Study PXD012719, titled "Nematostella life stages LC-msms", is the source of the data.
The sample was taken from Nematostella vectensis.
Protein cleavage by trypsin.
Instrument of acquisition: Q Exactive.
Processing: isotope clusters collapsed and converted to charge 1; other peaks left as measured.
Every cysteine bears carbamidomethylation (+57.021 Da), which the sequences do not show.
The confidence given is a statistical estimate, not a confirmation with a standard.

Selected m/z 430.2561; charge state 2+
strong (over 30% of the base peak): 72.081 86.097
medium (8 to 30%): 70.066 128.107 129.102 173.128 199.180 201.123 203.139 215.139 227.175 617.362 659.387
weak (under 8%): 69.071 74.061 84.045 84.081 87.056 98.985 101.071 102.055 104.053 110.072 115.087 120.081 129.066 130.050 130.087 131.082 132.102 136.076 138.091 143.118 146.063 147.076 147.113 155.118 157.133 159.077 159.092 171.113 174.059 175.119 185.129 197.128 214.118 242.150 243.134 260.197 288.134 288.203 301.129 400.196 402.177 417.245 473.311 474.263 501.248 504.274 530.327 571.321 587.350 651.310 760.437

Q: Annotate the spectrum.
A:
y1 +K: 147.113
y2 +I: 260.197
y4 +NV: 473.311
y5 +W: 659.387
y6 +T: 760.437
b2 +VT: 201.123
b4 +WN: 501.248
y1-H2O: 129.102
y1-NH3: 130.087
a2: 173.128
int NV: 214.118
int TW: 288.134
int WN: 301.129
int WNV: 400.196
int TWN: 402.177
Imm-V: 72.081
Imm-T: 74.061
Imm-K-NH3: 84.081
Imm-L/I: 86.097
Imm-N: 87.056
Imm-W: 159.092

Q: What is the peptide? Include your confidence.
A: VTWNVIK (near certain)

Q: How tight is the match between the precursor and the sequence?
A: With a calculated m/z of 430.2554, the error comes to +1.5 ppm.

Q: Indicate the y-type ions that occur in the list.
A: y1, y2, y4, y5 and y6.

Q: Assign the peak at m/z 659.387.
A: m/z 659.387 is labelled y5, which refers to the last 5 residues (WNVIK), charge 1+.

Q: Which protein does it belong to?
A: H(+)-transporting two-sector ATPase (NEMVEDRAFT_v1g246966, A7SRN1), residues 563 to 569.